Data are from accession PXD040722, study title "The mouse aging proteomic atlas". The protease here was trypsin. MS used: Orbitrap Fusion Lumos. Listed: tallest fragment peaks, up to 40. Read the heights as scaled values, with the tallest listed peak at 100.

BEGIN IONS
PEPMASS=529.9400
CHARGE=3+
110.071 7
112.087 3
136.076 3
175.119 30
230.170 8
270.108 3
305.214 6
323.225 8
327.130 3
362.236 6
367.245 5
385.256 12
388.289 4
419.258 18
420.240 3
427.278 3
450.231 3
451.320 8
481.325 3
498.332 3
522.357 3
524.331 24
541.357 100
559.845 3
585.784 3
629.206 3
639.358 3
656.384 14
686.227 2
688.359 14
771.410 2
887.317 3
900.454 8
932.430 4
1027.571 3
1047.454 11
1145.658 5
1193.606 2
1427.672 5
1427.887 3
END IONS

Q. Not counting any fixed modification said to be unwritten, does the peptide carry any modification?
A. Modified: yes (a TMTpro tag on the N-terminus).

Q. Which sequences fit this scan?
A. (+304.21)-GGPGDEDDPLRR
Match confidence: very strong, 99%

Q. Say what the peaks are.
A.
175.119	y(1)+
541.357	y(4)+
656.384	y(5)+
771.410	y(6)+
900.454	y(7)+
362.236	b(1)+
419.258	b(2)+
688.359	b(5)+
932.430	b(7)+
1047.454	b(8)+
427.278	y(3)-NH3+
524.331	y(4)-NH3+
639.358	y(5)-NH3+
270.108	int(PGD)
327.130	int(GPGD)
367.245	int(PLR)
629.206	int(PGDEDD)
112.087	immonium R-NH3
305.214	cleaved tag

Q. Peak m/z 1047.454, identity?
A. The peak at m/z 1047.454 is the ion b(8)+, which here means the first 8 residues (GGPGDEDD), charge 1+.

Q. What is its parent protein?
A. Band 3 anion transport protein (Slc4a1, P04919), residues 382 to 393.

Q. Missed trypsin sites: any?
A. 1 left uncut: after R11.

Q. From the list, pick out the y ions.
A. y1, y4, y5, y6 and y7.